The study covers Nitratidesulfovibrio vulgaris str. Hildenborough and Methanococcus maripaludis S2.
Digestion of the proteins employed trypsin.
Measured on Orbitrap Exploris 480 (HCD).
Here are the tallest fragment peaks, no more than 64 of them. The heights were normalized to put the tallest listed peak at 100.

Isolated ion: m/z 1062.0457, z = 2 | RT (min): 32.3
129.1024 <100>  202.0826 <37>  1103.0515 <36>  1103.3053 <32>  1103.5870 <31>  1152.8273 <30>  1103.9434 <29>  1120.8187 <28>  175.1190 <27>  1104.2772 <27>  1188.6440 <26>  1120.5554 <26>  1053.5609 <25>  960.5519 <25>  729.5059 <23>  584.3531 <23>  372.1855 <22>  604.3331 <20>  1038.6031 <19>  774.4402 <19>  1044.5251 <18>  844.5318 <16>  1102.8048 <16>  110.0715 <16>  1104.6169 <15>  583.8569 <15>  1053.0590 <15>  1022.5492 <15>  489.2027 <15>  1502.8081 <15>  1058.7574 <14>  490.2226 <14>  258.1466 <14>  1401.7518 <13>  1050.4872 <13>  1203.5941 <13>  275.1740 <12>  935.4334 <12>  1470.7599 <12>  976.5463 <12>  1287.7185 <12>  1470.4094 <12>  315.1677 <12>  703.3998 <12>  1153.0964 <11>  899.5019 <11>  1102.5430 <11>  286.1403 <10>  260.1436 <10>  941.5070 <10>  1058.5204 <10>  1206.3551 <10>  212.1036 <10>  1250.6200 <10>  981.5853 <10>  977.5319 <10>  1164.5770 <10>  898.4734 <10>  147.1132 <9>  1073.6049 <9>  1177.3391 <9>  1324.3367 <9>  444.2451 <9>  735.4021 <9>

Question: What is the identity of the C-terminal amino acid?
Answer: Lysine, written K.

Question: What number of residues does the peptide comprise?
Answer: Its length is 19 residues.

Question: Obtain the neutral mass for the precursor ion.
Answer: 2122.077 Da, obtained as 2 × (m/z − 1.00728).

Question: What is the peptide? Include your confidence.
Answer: MKTEMTNVDISVAVSELQK
Estimated probability: 0.99

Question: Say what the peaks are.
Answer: y1-H2O at 129.1024; y1 at 147.1132; y2-NH3 at 258.1466; b2 at 260.1436; y2 at 275.1740; y5 at 604.3331; y6 at 703.3998; y7 at 774.4402; b8 at 935.4334; y9 at 960.5519; y10 at 1073.6049; y11 at 1188.6440; y12 at 1287.7185; y13 at 1401.7518; y14 at 1502.8081